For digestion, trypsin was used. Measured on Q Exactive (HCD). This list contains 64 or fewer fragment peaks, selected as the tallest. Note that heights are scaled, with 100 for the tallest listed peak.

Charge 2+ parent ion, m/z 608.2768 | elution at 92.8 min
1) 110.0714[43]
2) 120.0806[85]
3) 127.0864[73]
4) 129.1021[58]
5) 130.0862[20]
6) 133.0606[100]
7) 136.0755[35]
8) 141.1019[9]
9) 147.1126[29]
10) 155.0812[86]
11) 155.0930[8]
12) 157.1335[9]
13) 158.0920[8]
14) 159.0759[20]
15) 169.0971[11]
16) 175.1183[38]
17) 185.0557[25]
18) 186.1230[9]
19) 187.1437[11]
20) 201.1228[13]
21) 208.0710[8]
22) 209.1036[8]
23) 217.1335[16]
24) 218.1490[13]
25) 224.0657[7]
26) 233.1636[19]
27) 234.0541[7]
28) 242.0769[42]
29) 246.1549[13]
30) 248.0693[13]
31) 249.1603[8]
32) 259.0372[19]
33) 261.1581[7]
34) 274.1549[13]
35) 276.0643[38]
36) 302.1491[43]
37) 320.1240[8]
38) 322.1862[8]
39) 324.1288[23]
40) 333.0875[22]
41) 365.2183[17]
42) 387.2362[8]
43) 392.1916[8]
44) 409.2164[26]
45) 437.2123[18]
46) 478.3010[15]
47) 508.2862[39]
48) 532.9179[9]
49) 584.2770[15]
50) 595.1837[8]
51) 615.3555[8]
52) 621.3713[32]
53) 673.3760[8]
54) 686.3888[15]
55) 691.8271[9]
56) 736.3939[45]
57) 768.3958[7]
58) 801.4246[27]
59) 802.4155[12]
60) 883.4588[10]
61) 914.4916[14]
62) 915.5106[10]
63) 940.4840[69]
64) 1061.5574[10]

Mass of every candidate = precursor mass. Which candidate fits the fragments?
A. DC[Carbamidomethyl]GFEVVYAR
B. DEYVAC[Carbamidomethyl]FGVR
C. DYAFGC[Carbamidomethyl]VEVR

The peptide is DC[Carbamidomethyl]GFEVVYAR (A). Series b and y, matched ions: 9 for A, 1 for B and 1 for C.

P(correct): 99%
Explained peaks:
175.1183,y1+
246.1549,y2+
409.2164,y3+
508.2862,y4+
736.3939,y6+
883.4588,y7+
940.4840,y8+
276.0643,b2+
333.0875,b3+
158.0920,y1-NH3+
392.1916,y3-NH3+
248.0693,a2+
120.0806,Imm-F
136.0755,Imm-Y
Probable co-eluting peptide: GPFIDAHLFAK/2 at m/z 608.33, with y1+ 147.1126, b2+ 155.0812, y2+ 218.1490, b3+ 302.1491, y3+ 365.2183, y4+ 478.3010, y5+ 615.3555, y7+ 801.4246